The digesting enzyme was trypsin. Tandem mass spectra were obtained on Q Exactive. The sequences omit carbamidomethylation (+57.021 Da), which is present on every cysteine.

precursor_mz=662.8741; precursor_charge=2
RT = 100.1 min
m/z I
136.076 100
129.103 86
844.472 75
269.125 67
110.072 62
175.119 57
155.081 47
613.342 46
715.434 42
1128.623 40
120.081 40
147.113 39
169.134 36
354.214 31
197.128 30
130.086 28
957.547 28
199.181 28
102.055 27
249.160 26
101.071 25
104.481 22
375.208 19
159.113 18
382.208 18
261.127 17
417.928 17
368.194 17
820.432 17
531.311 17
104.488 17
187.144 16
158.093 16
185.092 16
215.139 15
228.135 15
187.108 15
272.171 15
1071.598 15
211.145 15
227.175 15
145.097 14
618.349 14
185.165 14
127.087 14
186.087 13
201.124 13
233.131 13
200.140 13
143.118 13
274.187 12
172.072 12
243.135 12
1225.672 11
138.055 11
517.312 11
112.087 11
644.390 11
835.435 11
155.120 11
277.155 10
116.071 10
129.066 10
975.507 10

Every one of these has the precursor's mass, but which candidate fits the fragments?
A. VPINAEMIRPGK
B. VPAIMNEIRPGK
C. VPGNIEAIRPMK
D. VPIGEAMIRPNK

VPGNIEAIRPMK, option C. Tally of matched b and y ions: 5 for A, 5 for B, 13 for C and 5 for D.

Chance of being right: 99%
What each peak is: 129.103 y1-H2O | 844.472 y7 | 269.125 int(PGN) | 613.342 y11^2 | 715.434 y6 | 1128.623 y10 | 147.113 y1 | 169.134 a2 | 197.128 b2 | 130.086 y1-NH3 | 957.547 y8 | 102.055 immonium E | 375.208 y3 | 382.208 int(PGNI) | 261.127 y2-NH3 | 368.194 b4 | 531.311 y4 | 1071.598 y9 | 1225.672 y11 | 112.087 immonium R-NH3 | 644.390 y5